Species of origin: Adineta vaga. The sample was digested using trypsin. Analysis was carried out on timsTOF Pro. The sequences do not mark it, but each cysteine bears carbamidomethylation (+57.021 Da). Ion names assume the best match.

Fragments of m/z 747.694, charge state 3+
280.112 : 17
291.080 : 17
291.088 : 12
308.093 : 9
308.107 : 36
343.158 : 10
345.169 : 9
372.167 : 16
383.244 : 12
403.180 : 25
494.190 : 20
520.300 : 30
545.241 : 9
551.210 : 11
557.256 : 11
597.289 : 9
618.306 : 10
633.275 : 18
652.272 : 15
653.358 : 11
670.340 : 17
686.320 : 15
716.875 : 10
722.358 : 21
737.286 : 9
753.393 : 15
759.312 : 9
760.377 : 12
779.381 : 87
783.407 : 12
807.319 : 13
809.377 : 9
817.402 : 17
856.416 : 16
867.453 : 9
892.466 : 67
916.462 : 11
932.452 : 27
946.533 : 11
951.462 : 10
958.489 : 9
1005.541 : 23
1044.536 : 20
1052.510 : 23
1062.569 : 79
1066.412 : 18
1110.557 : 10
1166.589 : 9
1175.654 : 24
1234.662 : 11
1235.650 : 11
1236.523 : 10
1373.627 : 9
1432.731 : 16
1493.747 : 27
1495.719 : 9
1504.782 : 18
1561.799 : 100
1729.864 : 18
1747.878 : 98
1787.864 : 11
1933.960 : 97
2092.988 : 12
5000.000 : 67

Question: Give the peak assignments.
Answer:
| m/z | ion |
|---|---|
| 383.244 | y3+ +HVK |
| 520.300 | y4+ +H |
| 722.358 | y6+ +SD |
| 779.381 | y7+ +G |
| 892.466 | y8+ +L |
| 1005.541 | y9+ +L |
| 1062.569 | y10+ +G |
| 1175.654 | y11+ +I |
| 1504.782 | y14+ +AEE |
| 1561.799 | y15+ +G |
| 1747.878 | y16+ +W |
| 1933.960 | y17+ +W |
| 308.107 | b2+ +FC |
| 494.190 | b3+ +W |
| 737.286 | b5+ +WG |
| 1066.412 | b8+ +AEE |
| 1236.523 | b10+ +IG |
| 618.306 | y5-NH3+ |
| 1729.864 | y16-H2O+ |
| 280.112 | a2+ |

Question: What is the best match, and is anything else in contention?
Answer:
- FCWWGAEEIGLLGSDHHVK [99%]

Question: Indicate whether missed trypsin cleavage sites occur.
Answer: Zero.

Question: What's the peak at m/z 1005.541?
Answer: m/z 1005.541 is y9+: the last 9 residues (LLGSDHHVK), charge 1+.

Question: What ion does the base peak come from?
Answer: The signal at m/z 1561.799 is annotated y15+: the last 15 residues (GAEEIGLLGSDHHVK), charge 1+.

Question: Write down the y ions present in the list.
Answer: y3, y4, y6, y7, y8, y9, y10, y11, y14, y15, y16 and y17.